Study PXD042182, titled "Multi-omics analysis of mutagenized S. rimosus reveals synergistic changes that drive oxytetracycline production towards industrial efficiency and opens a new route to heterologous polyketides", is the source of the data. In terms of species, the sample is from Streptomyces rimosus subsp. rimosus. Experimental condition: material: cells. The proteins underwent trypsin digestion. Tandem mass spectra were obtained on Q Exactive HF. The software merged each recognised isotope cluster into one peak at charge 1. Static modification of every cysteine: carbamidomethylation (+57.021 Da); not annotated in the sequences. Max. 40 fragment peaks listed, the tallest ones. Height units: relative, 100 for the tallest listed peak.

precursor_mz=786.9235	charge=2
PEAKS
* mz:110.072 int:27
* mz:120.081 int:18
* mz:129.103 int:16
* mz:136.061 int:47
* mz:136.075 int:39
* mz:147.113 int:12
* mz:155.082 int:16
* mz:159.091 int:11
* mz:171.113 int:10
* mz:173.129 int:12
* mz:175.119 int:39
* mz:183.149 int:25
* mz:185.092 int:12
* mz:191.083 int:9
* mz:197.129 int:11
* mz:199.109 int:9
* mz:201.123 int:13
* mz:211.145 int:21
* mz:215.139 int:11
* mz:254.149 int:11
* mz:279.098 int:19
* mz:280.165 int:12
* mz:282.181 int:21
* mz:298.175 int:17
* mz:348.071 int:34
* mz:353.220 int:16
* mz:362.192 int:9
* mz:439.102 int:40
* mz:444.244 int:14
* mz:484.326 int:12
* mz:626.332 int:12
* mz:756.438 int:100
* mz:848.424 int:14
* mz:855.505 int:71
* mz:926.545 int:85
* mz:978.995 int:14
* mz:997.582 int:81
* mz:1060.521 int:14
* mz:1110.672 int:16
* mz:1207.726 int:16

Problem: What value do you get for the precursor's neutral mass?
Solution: Computed: 1571.832 Da. Method: (m/z − 1.00728) × 2.

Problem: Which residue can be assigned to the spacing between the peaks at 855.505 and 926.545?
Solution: Spacing 71.040 -> alanine (A), residue mass 71.037.

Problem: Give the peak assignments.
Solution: {"136.08": "imm. Y", "171.11": "internal AV", "175.12": "y1", "183.15": "internal PL-CO", "185.09": "internal SP", "199.11": "internal TP", "211.15": "internal PL", "279.10": "b2", "280.17": "internal SPL-H2O", "282.18": "internal PLA", "298.18": "internal SPL", "353.22": "internal PLAA", "484.33": "y4", "756.44": "y7", "855.51": "y8", "926.55": "y9", "997.58": "y10", "1110.67": "y11", "1207.73": "y12"}

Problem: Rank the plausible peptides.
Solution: YDSPLAAVGNTPLVR
Estimated confidence: 99%
Lower-ranked matches: none found

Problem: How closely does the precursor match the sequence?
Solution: Theory gives m/z 786.9227; the error is then +1.1 ppm.

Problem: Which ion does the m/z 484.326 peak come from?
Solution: At m/z 484.326 the ion is y4, which denotes the last 4 residues (PLVR), charge 1+.